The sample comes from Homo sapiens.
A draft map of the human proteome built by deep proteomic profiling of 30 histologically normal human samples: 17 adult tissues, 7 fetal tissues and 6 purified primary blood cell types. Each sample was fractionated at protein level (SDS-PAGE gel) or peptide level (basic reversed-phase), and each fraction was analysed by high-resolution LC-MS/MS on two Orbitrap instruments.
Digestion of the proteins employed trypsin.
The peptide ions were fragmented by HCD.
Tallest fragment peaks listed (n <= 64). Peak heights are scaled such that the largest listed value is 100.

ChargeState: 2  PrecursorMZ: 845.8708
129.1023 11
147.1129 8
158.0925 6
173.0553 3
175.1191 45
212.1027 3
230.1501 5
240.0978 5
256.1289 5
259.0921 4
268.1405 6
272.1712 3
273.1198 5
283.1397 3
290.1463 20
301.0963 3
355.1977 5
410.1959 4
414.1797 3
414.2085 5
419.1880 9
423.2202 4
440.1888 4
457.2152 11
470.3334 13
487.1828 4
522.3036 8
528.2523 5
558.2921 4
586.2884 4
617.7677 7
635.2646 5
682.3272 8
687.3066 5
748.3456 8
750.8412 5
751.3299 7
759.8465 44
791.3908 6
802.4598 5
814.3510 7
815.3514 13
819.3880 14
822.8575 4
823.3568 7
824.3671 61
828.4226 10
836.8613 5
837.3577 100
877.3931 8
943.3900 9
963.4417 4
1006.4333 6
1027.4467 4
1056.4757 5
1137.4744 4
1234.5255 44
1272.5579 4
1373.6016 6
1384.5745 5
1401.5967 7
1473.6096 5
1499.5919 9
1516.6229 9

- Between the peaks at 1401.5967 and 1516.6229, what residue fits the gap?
  The peaks are 115.0262 apart, matching aspartate (D) with residue mass 115.0269.

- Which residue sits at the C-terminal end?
  R = arginine.

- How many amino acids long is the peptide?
  The peptide is 13 residues long.

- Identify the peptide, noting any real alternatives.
  [Carbamyl]-EQRPMEELSEEDR [confident]

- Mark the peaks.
  * 837.36 = p-NH3^2+
* 175.12 = y1
* 1234.53 = y10
* 759.85 = y12^2+
* 290.15 = y2
* 457.22 = b3
* 1499.59 = b12-NH3
* 1516.62 = b12
* 943.39 = b7
* 419.19 = y3
* 877.39 = y7
* 748.35 = y6
* 1401.60 = b11
* 814.35 = b6
* 617.77 = y10^2+
* 751.33 = y12-NH3^2+
* 1006.43 = y8
* 1373.60 = y11-NH3
* 158.09 = y1-NH3
* 1056.48 = b8
* 635.26 = y5
* 750.84 = y12-H2O^2+
* 1384.57 = b11-NH3
* 273.12 = a2
* 687.31 = y11-NH3^2+
* 836.86 = p-H2O^2+
* 440.19 = b3-NH3
* 487.18 = internal PMEE
* 1272.56 = b10
* 259.09 = internal EE
* 1137.47 = y9
* 173.06 = b1

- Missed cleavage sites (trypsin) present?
  The peptide contains none.